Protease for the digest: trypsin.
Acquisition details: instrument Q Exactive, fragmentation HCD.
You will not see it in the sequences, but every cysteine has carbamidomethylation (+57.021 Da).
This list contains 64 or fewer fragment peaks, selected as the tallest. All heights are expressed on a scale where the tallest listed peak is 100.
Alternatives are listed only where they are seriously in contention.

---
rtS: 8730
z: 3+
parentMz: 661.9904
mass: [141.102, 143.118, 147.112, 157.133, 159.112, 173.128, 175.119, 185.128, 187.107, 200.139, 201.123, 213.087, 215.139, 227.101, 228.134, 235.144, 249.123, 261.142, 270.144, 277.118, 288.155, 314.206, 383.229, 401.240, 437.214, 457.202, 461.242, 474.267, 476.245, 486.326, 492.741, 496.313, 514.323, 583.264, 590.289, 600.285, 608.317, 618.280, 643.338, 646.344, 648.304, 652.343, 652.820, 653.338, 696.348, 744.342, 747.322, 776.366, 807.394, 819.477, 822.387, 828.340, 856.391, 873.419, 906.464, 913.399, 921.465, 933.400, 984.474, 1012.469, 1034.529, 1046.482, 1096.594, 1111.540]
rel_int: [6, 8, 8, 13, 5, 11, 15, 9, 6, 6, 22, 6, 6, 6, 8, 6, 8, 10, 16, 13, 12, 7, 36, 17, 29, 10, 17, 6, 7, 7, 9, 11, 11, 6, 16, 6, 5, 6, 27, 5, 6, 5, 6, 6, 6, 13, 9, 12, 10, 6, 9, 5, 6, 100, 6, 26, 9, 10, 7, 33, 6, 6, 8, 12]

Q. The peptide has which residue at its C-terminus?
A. Lysine (K).

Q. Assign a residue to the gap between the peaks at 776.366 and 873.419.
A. They sit 97.053 apart, and that matches proline (P) (residue mass 97.053).

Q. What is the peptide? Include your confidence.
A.
1. AICTHLGCVVPWNSGANK (99%)

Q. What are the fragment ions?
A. 147.11: y1+, 476.25: y5+, 590.29: y6+, 776.37: y7+, 873.42: y8+, 437.21: y8++, 185.13: b2+, 583.26: b5+, 696.35: b6+, 913.40: b8+, 457.20: b8++, 1012.47: b9+, 1111.54: b10+, 856.39: y8-NH3+, 157.13: a2+, 984.47: a9+

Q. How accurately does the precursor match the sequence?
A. Since the calculated m/z is 661.9891, the error works out to +2.0 ppm.

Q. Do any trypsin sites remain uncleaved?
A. Zero.